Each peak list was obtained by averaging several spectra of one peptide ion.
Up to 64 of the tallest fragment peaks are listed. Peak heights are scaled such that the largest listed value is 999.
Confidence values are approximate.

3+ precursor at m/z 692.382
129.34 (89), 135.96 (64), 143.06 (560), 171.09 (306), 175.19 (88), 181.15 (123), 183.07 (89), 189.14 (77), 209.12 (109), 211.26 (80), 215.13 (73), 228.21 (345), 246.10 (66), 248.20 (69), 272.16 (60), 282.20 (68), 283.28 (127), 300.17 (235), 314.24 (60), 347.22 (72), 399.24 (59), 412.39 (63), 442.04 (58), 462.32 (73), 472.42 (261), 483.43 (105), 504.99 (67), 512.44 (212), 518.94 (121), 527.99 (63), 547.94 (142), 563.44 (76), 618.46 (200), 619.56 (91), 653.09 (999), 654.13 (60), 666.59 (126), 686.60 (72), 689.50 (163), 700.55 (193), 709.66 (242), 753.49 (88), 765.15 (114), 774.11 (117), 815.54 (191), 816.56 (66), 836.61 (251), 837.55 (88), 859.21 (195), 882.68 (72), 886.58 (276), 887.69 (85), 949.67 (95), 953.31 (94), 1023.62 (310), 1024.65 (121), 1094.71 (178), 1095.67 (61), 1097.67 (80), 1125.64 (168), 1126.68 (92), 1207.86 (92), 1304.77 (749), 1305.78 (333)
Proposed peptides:
- GIGMGLEIPLAHADLDAILR (near certain)
Mods: none | Monoisotopic mass: 2074.1245 Da | Share of listed intensity explained: 64% | Cleavages seen: 14 of 19 | Stretches of unproven order: G1-I2, G5-L6, L15-D16, A17-L19
Ion assignments: a2 = 143.06, b2 = 171.09, y1 = 175.19, b3 = 228.21, y4 = 472.42, y9^2 = 512.44, y10^2 = 547.94, y12^2 = 653.09, precursor-18^3 = 686.60, y6 = 700.55, y13^2 = 709.66, b8-18 = 753.49, y14-18^2 = 765.15, y14^2 = 774.11, y7 = 815.54, y7 isotope = 816.56, y16^2 = 859.21, y8 = 886.58, y8 isotope = 887.69, y18^2 = 953.31, y9 = 1023.62, y9 isotope = 1024.65, y10 = 1094.71, y10 isotope = 1095.67, y11 = 1207.86, y12 = 1304.77, y12 isotope = 1305.78

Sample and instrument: The sample was sourced from Zea mays. The peptide ions were fragmented by HCD. Fragment masses are of low resolution, good to about 0.5 m/z.